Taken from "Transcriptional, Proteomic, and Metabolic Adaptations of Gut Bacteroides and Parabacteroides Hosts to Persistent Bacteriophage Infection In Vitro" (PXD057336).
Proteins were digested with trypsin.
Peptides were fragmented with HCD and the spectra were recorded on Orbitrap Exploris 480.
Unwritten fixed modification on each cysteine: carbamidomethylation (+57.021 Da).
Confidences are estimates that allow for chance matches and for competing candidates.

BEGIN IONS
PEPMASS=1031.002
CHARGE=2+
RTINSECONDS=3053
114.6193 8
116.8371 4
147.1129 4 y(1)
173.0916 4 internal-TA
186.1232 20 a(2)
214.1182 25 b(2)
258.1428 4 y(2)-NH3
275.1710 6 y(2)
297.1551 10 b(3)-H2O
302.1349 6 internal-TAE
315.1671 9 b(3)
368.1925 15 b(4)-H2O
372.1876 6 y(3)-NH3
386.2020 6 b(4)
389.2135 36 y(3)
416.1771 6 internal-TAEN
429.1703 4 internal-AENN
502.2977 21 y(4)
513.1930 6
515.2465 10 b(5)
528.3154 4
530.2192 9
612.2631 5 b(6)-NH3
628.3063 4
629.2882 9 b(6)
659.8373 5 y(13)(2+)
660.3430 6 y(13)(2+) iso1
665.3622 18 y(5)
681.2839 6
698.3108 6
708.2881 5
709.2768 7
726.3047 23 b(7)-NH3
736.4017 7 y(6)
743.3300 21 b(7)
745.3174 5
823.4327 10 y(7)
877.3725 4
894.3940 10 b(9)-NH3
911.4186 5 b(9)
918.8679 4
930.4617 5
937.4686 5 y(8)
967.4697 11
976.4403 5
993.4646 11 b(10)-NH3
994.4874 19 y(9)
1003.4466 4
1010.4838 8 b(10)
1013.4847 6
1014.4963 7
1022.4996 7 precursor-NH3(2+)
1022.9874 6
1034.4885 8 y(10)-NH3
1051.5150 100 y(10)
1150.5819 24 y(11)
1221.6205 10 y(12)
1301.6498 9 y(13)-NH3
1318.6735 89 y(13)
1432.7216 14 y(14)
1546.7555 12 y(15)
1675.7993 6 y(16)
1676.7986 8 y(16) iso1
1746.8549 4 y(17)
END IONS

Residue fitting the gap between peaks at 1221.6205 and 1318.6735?
Measured gap 97.0530 versus residue mass 97.0528: a match to proline (P).

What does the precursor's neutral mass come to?
2059.989 Da, calculated as (m/z − 1.00728) × 2.

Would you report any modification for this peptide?
Modifications to report: none.

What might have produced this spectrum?
NVTAENNPAVGGNSAYINQK (confident, 99%)

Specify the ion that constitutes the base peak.
You are looking at y(10) at m/z 1051.5150, which corresponds to the last 10 residues (GGNSAYINQK), charge 1+.

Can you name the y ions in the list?
y1, y2, y3, y4, y5, y6, y7, y8, y9, y10, y11, y12, y13, y14, y15, y16 and y17.

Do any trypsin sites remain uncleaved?
Zero missed sites.